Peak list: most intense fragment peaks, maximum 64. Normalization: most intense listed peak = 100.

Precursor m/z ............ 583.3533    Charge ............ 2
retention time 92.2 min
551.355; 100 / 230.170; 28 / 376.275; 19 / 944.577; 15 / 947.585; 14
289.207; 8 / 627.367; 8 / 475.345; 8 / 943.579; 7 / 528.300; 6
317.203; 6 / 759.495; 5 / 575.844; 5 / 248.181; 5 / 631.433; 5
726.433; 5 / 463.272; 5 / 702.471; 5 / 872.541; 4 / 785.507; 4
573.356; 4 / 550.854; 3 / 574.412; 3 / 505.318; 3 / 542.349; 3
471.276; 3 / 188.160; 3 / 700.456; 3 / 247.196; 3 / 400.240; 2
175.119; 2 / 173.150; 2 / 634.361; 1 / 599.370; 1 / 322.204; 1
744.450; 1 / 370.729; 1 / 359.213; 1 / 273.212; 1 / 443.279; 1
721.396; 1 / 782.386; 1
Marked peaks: 230.170 (intact tag) | 289.207 (a1+) | 317.203 (b1+) | 376.275 (y1+) | 400.240 (b2-CH4SO+) | 471.276 (b3-CH4SO+) | 475.345 (y2+) | 528.300 (b4-CH4SO+) | 551.355 (p-CH4SO++) | 574.412 (y3+) | 627.367 (b5-CH4SO+) | 631.433 (y4+) | 702.471 (y5+) | 726.433 (b6-CH4SO+) | 785.507 (y6-CH4SO+)
Best hit: (tmt)-SM(ox)AGVVK(tmt)
Reliability: almost certain
Lower-ranked matches: none close
Formula: C45[13C]8H94N10[15N]2O14S | Calculated mass: 1164.6942 Da | Mass error: -1.9 ppm | Matched intensity: 69% | Species: Homo sapiens | Precursor neutral mass: 1164.692 Da

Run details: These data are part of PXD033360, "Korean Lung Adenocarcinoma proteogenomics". Sample species: Homo sapiens. Sample conditions: material: lung tissue; clinical group: never-smoker lung adenocarcinoma without EGFR or ALK alteration; extract: tryptic peptides, high-pH reversed-phase fraction, global proteome; fraction: 16. enzyme=trypsin. Precursors were fragmented using HCD; instrument: Q Exactive.